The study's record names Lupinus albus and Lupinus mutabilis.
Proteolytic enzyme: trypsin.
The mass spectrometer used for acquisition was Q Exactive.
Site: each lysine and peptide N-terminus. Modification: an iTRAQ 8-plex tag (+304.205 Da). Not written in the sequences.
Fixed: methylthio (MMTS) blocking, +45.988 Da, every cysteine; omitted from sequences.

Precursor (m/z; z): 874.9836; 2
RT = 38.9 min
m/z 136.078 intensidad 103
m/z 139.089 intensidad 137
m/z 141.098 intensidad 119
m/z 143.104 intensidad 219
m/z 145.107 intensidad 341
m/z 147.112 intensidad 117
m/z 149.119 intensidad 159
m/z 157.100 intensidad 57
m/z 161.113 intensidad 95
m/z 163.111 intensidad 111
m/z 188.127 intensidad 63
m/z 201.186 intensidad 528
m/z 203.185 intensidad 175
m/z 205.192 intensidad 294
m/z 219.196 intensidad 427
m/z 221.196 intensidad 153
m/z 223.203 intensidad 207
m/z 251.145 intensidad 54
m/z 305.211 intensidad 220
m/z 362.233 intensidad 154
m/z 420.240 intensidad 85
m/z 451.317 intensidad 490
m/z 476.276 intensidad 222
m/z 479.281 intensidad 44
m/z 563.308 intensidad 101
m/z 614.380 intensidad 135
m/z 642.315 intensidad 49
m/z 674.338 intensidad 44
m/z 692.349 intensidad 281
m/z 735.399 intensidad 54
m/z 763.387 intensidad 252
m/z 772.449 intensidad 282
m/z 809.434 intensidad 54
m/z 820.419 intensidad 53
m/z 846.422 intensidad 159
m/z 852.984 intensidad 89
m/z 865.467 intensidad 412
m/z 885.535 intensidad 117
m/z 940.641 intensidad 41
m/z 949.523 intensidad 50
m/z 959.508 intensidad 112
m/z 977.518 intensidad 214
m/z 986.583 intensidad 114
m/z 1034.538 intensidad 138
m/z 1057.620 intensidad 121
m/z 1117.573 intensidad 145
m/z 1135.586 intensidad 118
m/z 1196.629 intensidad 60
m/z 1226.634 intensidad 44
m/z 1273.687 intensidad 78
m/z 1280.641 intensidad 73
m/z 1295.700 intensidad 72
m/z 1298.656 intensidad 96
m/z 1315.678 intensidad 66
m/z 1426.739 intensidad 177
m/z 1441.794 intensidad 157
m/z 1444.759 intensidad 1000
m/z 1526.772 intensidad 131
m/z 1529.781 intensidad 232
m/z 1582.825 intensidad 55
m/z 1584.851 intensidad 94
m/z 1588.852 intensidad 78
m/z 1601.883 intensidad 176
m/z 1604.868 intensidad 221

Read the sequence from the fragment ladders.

The precursor ion (m/z 874.9836, charge 2+) has a neutral mass of 1747.953 Da.

y series from the C-terminal end, starting value H2O + H+ (19.018):
y1 451.317: +432.299 = K(+304.21)
y2 614.380: +163.063 = Y
y4 772.449: +158.069 = a gap that fits A + S, or G + T (order open)
y5 885.535: +113.086 = L/I
y6 986.583: +101.048 = T
y7 1057.620: +71.037 = A
y9 1273.687: +216.067 = a gap that fits D + T, or E + S (order open)
Going from the last y ion to the whole peptide (MH+): 475.27 = a gap that fits G + N, after taking off the terminal +304.21 (order open)

b ladder, starting at 1.007 for a proton, read from the N-terminus:
b1 362.233: +361.226 = G with the terminal +304.21
b2 476.276: +114.043 = N
b3 563.308: +87.032 = S
b4 692.349: +129.041 = E
b5 763.387: +71.038 = A
b7 977.518: +214.131 = a gap that fits L/I + T (order open)
b8 1034.538: +57.020 = G
b9 1135.586: +101.048 = T
b10 1298.656: +163.070 = Y
MH+ - H2O - last b ion: 432.29 = K(+304.21)

The peptide GNSEATLGTYK is the match, with a theoretical mass of 1747.957 Da. The mass differences alone cannot distinguish L from I.

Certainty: 99%
Identified fragments:
  305.21 tag ion
  362.23 b1
  451.32 y1
  476.28 b2
  563.31 b3
  614.38 y2
  674.34 b4-H2O
  692.35 b4
  763.39 b5
  772.45 y4
  846.42 b6-H2O
  885.54 y5
  949.52 a7
  959.51 b7-H2O
  977.52 b7
  986.58 y6
  1034.54 b8
  1057.62 y7
  1117.57 b9-H2O
  1135.59 b9
  1273.69 y9
  1280.64 b10-H2O
  1298.66 b10